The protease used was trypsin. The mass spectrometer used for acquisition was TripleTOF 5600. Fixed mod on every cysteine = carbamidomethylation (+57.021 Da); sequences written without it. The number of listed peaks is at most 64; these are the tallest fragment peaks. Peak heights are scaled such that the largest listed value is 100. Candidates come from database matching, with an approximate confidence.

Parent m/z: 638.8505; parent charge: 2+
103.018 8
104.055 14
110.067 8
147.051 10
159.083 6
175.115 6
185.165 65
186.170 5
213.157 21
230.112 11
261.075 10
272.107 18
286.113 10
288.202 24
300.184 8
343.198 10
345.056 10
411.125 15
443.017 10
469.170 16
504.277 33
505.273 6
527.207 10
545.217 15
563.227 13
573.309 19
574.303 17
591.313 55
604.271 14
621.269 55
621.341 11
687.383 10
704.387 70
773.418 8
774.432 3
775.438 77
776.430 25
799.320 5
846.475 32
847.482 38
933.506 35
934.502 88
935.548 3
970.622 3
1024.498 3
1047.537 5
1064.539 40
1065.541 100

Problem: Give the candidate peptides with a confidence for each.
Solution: VLMSAALSSELR
Estimated probability: 0.99

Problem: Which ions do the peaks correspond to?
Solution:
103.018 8 ?
104.055 14 M immonium
110.067 8 ?
147.051 10 ?
159.083 6 ?
175.115 6 ?
185.165 65 a2
186.170 5 a2 isotope
213.157 21 b2
230.112 11 internal SAA
261.075 10 ?
272.107 18 ?
286.113 10 ?
288.202 24 y2
300.184 8 ?
343.198 10 internal SAAL
345.056 10 ?
411.125 15 ?
443.017 10 ?
469.170 16 ?
504.277 33 y4
505.273 6 ?
527.207 10 ?
545.217 15 ?
563.227 13 ?
573.309 19 b6
574.303 17 ?
591.313 55 y5
604.271 14 ?
621.269 55 ?
621.341 11 ?
687.383 10 ?
704.387 70 y6
773.418 8 b8
774.432 3 ?
775.438 77 y7
776.430 25 ?
799.320 5 ?
846.475 32 y8
847.482 38 ?
933.506 35 y9
934.502 88 ?
935.548 3 ?
970.622 3 ?
1024.498 3 ?
1047.537 5 ?
1064.539 40 y10
1065.541 100 ?

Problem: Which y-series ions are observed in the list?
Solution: y2, y4, y5, y6, y7, y8, y9 and y10.

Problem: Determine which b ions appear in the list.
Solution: b2, b6 and b8.

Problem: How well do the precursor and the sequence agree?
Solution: By calculation the m/z is 638.8501, which means an error of +0.6 ppm.

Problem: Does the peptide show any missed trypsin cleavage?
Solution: None were missed.